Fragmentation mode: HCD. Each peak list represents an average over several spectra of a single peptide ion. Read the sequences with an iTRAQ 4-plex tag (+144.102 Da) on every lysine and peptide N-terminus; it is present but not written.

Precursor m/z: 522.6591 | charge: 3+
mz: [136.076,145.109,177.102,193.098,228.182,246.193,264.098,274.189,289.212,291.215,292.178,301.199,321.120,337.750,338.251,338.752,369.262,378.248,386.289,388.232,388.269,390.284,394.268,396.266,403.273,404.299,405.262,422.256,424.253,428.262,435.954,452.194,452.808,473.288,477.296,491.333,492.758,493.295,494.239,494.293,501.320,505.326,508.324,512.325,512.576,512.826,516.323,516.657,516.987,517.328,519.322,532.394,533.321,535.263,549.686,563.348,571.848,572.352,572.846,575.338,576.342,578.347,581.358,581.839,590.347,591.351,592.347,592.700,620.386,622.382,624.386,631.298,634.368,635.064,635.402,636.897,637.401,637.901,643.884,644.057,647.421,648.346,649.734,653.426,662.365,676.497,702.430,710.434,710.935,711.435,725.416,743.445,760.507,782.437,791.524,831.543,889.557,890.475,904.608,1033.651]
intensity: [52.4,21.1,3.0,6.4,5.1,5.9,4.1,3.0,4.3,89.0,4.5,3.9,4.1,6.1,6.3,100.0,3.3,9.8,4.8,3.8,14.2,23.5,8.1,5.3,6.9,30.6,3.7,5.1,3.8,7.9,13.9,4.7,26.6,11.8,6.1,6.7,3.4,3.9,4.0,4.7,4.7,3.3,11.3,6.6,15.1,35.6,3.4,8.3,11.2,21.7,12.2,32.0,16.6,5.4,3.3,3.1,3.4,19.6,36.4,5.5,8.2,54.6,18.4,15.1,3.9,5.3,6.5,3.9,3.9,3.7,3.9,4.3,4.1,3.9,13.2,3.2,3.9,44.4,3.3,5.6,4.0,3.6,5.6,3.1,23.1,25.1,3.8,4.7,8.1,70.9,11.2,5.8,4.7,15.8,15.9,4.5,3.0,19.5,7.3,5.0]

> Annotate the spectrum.
y3²⁺ 338.752 | y1 291.215 | y8²⁺ 637.901 | y2 404.299 | y5²⁺ 452.808 | y3 676.497 | b4 662.365 | y6²⁺ 517.328 | whole tag 145.109 | y7-H2O²⁺ 572.352 | b6 890.475 | y7²⁺ 581.358 | b3 533.321 | y4 791.524 | b7²⁺ 581.839 | y6-H2O²⁺ 508.324 | parent-NH3³⁺ 516.987 | parent-H2O³⁺ 516.657 | y5 904.608 | y4²⁺ 396.266 | y6 1033.651 | y2-H2O 386.289 | internal-IDK 501.320 | b1 292.178 | a4 634.368 | internal-DK 388.232 | b2 405.262 | a3 505.326 | y1-NH3 274.189

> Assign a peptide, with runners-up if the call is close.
{"FLQEIDKIK": "very high, 99%"}

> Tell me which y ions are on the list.
y1, y2, y3, y4, y5, y6, y7 and y8.

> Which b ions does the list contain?
b1, b2, b3, b4, b6 and b7.